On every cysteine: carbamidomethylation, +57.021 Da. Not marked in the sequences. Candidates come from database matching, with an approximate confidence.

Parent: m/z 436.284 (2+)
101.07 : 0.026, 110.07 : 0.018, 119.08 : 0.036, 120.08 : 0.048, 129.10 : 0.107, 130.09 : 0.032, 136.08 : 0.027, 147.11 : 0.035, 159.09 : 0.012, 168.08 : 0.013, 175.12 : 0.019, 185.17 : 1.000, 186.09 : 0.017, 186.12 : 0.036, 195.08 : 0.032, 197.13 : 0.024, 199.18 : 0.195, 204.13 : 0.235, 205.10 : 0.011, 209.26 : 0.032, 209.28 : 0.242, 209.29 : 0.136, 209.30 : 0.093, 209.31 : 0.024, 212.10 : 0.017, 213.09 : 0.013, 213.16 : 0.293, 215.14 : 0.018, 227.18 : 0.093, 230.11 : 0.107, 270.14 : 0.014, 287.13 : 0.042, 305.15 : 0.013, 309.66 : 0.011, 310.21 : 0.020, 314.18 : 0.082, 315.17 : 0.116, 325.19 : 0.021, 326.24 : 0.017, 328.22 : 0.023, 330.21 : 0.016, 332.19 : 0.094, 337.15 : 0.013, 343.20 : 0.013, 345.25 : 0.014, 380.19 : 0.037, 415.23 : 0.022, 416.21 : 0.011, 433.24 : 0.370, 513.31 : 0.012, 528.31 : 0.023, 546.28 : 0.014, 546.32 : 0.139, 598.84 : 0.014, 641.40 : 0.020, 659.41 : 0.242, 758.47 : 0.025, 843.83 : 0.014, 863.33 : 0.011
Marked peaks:
y1 +K 147.11
y2 +G 204.13
y3 +Q 332.19
y4 +T 433.24
y5 +I 546.32
y6 +L 659.41
y6++ 330.21
y7 +V 758.47
b2 +LV 213.16
b3 +L 326.24
y1-H2O 129.10
y1-NH3 130.09
y2-H2O 186.12
y3-H2O 314.18
y3-NH3 315.17
y4-H2O 415.23
y4-NH3 416.21
y5-H2O 528.31
y6-H2O 641.40
a2 185.17
internal QG 186.09
internal IT-H2O 197.13
internal LI-CO 199.18
internal TQ-H2O 212.10
internal IT 215.14
internal LI 227.18
internal TQ 230.11
internal TQG 287.13
internal LIT-H2O 310.21
internal ITQ-H2O 325.19
internal LIT 328.22
internal ITQ 343.20
Imm-Q 101.07
Suggested sequence: LVLITQGK [near certain, 99%]
PTMs: none | Chemical formula: C40H74N10O11 | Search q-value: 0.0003 | Precursor neutral mass: 870.553 Da | Residues whose order the peaks leave open: none

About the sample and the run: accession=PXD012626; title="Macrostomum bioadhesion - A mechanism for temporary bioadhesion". Taxon: Macrostomum lignano. Recorded for this sample: strain: DV1. Cleaved with trypsin. Precursors were fragmented using HCD; instrument: Q Exactive.